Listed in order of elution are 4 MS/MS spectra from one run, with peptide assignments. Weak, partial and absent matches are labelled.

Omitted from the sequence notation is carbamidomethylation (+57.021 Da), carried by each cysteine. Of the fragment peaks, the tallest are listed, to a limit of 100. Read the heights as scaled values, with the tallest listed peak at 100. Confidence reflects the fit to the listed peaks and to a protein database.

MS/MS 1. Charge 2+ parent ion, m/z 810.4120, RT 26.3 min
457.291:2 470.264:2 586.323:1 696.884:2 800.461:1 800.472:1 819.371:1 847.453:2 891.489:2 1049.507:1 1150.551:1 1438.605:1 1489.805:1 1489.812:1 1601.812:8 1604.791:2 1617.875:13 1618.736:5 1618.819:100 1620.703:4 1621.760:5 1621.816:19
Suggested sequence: ENLITSDKDTNLEK
Confidence in the match: toss-up
Neutral mass: 1618.809 Da
Peak identities: b4+ 470.264 | y5-H2O+ 586.323 | y7+ 847.453 | y9+ 1049.507 | y10+ 1150.551

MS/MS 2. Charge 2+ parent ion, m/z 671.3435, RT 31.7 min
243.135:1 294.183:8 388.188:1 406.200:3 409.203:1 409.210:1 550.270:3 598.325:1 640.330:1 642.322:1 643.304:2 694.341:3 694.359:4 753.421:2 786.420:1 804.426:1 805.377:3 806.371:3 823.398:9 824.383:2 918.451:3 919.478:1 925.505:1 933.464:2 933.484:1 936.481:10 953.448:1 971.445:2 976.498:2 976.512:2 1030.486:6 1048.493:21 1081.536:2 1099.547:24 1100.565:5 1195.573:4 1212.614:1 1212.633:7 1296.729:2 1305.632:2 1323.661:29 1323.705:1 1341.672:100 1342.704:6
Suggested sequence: ELYIEREDFK
Confidence in the match: near certain
Mods: none | Matched intensity: 73% | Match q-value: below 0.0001 | Neutral mass: 1340.672 Da
Peak identities: b2+ 243.135 | y2+ 294.183 | b3-H2O+ 388.188 | b3+ 406.200 | y3+ 409.210 | y5+ 694.359 | b6-H2O+ 786.420 | b6+ 804.426 | y6-NH3+ 806.371 | y6+ 823.398 | b7+ 933.464 | y7+ 936.481 | b8-H2O+ 1030.486 | b8+ 1048.493 | y8-H2O+ 1081.536 | y8+ 1099.547 | b9+ 1195.573 | y9+ 1212.633 | precursor+ 1341.672

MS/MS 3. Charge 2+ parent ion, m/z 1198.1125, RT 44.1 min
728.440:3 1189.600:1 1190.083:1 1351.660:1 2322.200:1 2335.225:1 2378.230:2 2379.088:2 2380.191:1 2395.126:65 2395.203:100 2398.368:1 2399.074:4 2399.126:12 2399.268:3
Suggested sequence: VPVSQFVTDAGDHQADILNNVR
Confidence in the match: toss-up
Neutral mass: 2394.210 Da
Peak identities: y6+ 728.440 | precursor-NH3++ 1189.600 | y12+ 1351.660 | precursor+ 2395.203

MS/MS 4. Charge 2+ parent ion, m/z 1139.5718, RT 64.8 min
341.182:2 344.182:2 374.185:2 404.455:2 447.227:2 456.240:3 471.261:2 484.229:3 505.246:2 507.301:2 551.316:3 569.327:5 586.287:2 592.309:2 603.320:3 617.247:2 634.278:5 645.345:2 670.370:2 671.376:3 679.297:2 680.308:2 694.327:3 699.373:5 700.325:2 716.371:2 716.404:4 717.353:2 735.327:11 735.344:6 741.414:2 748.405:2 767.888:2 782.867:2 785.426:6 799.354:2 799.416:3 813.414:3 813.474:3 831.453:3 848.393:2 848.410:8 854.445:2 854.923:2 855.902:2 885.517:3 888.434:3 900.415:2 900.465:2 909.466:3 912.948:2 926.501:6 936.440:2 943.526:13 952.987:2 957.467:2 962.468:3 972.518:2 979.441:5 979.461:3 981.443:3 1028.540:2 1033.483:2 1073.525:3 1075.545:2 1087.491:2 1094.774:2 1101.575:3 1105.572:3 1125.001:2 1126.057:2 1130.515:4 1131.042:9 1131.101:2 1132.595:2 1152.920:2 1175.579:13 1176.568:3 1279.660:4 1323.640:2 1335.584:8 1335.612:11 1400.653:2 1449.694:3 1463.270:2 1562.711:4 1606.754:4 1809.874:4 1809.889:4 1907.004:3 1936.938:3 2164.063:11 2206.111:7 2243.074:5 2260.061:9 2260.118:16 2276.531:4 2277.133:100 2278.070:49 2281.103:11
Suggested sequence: LNLLDFNICPVMITDDTQR
Confidence in the match: very likely
Mods: only the fixed ones | Matched intensity: 20% | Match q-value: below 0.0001 | Neutral mass: 2277.129 Da
Peak identities: b5-H2O+ 551.316 | b5+ 569.327 | y5-NH3+ 617.247 | y5+ 634.278 | b6-NH3+ 699.373 | b6+ 716.404 | y6+ 735.327 | b7-NH3+ 813.414 | y7+ 848.410 | b8-NH3+ 926.501 | b8+ 943.526 | y8+ 979.461 | precursor-NH3++ 1131.042 | y10+ 1175.579 | y11+ 1335.612 | y13+ 1562.711

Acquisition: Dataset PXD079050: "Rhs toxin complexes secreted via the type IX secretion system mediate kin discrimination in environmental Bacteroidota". Species sampled: Chryseobacterium nematophagum. Sample conditions: material: culture supernatant (secreted proteins); time: overnight culture; extract: TCA precipitation. Proteolysis was carried out with trypsin. The spectra were recorded on timsTOF HT.